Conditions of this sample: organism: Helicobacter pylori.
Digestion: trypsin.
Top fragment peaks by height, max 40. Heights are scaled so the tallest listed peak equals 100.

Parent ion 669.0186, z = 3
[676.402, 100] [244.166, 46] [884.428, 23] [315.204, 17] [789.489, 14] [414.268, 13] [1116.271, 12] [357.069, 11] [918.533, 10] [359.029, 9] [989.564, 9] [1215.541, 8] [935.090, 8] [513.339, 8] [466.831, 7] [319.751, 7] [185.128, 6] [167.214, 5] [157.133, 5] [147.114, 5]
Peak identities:
mz,ion
147.114,y_1
244.166,y_2
315.204,y_3
414.268,y_4
513.339,y_5
676.402,y_6
789.489,y_7
918.533,y_8
989.564,y_9
185.128,b_2
884.428,b_8
1215.541,b_11
157.133,a_2
Ranked matches:
1) ALEQALEEMAEIYVVAPK picked at isotope +1 [0.85]
Formula: C90H146N20O29S
Calculated mass: 2003.0285 Da
Intensity explained: 82%
Backbone bonds with an ion: 11 of 17
Stretches of unproven order: A1-L2, E3-E8